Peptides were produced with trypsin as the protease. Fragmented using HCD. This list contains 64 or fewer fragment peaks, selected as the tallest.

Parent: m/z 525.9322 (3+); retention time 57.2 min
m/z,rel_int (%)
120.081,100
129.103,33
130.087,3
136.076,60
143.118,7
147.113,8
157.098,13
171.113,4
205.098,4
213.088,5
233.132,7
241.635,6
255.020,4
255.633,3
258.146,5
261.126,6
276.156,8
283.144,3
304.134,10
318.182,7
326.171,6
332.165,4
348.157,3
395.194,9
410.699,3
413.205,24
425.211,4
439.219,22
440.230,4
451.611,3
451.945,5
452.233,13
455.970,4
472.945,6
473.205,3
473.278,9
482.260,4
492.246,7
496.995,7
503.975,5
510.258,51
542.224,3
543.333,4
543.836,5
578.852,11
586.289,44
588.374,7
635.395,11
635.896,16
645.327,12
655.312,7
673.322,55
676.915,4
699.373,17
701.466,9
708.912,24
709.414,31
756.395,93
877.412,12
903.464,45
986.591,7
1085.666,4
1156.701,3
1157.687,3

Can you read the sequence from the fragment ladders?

The 3+ precursor ion, m/z 525.9322, has neutral mass 1574.775 Da.

Starting from water plus a proton (19.018), the y series reads from the C-terminus:
y1 147.113: +128.095 = K
y2 276.156: +129.043 = E
y3 439.219: +163.063 = Y
y4 586.289: +147.070 = F
y5 699.373: +113.084 = L/I
y6 756.395: +57.022 = G
y7 903.464: +147.069 = F
The whole peptide (MH+) lies 672.32 above the last y ion, matching a gap of unknown composition

Here is the b series, read from the N-terminus and starting from a proton (1.007):
b2 213.088: +212.081 = a gap that fits D + P (order open)
b3 326.171: +113.083 = L/I
b4 413.205: +87.034 = S
b5 510.258: +97.053 = P
b6 673.322: +163.064 = Y
b8 877.412: +204.090 = a gap that fits F + G (order open)

These steps get as far as [gap 212.081]LSPYFGLFYEK, leaving the gaps open. L is written for L/I.

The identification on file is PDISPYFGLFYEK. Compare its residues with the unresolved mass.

PD accounts for the 212.081 gap (calc. 212.080).
Total: 1574.766 Da calculated, 1574.775 Da from the precursor.

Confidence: very high, 99%
Matched peaks: y1 (147.11); y2 (276.16); y3 (439.22); y4 (586.29); y5 (699.37); y6 (756.40); y7 (903.46); y7++ (452.23); b2 (213.09); b3 (326.17); b4 (413.21); b5 (510.26); b6 (673.32); b8 (877.41); y1-H2O (129.10); y1-NH3 (130.09); y2-H2O (258.15); b4-H2O (395.19); b5-H2O (492.25); b6-H2O (655.31); a5 (482.26); a6 (645.33); internal GL-CO (143.12); internal GL (171.11); internal FG (205.10); internal PY (261.13); internal FGL (318.18); internal SPY (348.16); imm. F (120.08); imm. Y (136.08)